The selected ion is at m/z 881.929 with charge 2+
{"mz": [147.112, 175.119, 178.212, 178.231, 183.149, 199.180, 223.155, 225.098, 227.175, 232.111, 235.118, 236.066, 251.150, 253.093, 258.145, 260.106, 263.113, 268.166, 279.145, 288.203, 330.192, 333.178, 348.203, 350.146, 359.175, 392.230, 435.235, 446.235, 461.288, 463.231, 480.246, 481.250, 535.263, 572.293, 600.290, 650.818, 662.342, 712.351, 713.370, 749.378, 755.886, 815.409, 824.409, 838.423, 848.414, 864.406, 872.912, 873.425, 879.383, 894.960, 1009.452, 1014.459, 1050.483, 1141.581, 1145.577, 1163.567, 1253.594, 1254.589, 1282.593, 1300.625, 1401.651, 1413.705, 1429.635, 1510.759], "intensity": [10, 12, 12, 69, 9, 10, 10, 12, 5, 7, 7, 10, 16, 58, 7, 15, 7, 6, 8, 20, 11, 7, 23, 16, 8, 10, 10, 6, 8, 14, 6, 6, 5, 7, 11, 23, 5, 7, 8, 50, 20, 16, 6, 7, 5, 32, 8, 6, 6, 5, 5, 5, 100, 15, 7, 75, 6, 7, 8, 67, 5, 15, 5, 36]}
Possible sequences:
#1 DHPLHLWDSTSGELR [tentative]
#2 DHPIHLWDSTSGELR [tentative]
I/L variants: identical fragment masses.
Peak annotations (best match):
1050.48 y9
1163.57 y10
1300.63 y11
253.09 b2
749.38 y7
1510.76 y13
864.41 y8
650.82 y11++
348.20 HPL internal
288.20 y2
755.89 y13++
251.15 LH internal
350.15 b3
815.41 y14-H2O++
1413.71 y12
463.23 b4
225.10 a2
175.12 y1
600.29 b5
435.24 a4
223.16 LH-CO internal
713.37 b6
461.29 PLHL internal
235.12 HP internal
572.29 a5
824.41 y14++
662.34 y6

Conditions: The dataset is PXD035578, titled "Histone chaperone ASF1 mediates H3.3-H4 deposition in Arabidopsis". The origin of the sample is Arabidopsis thaliana. Peptides were produced with trypsin as the protease. Precursor fragmentation: HCD.